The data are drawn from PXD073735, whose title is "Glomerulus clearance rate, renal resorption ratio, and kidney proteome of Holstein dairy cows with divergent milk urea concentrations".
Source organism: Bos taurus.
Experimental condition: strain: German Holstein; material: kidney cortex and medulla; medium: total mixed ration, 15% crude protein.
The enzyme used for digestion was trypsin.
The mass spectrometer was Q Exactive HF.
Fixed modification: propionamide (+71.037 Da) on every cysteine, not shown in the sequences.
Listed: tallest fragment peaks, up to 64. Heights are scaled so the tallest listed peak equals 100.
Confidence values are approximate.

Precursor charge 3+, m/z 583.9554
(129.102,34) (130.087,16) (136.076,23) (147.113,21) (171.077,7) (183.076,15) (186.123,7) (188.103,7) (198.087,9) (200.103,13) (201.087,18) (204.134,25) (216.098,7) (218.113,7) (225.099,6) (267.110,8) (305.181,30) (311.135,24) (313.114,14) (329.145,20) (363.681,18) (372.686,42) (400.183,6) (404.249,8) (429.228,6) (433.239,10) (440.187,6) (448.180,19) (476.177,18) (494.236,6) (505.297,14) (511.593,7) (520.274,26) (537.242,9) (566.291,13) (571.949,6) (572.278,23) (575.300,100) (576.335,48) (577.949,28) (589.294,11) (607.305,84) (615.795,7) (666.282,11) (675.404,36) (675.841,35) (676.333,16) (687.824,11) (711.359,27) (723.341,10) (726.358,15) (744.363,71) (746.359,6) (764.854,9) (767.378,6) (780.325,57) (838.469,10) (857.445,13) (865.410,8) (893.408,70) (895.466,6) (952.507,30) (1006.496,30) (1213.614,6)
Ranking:
  [+27.9949]-ATQAHENIIHSSGATGK, 85%
  other, 15%
Modified residues: formylation on the N-terminus; Chemical formula: C72H116N24O27; Explained intensity: 69%; From protein: Zeta-crystallin (CRYZ, O97764); Location: 308-324; Species: Bos taurus; Neutral mass: 1748.844 Da; Residues whose order the peaks leave open: A1-T2
Peak assignments:
147.113  y1+
204.134  y2+
305.181  y3+
433.239  y5+
520.274  y6+
607.305  y7+
744.363  y8+
372.686  y8++
857.445  y9+
429.228  y9++
1213.614  y12+
675.841  y13++
711.359  y14++
201.087  b2+
329.145  b3+
400.183  b4+
537.242  b5+
666.282  b6+
780.325  b7+
893.408  b8+
1006.496  b9+
572.278  b10++
615.795  b11++
687.824  b13++
723.341  b14++
129.102  y1-H2O+
130.087  y1-NH3+
186.123  y2-H2O+
589.294  y7-H2O+
726.358  y8-H2O+
363.681  y8-H2O++
183.076  b2-H2O+
311.135  b3-H2O+
764.854  b15-H2O++
865.410  a8+
577.949  parent-H2O+++
198.087  int. SGA-H2O
200.103  int. QA
216.098  int. SGA
225.099  int. HS
267.110  int. HE
494.236  int. HENI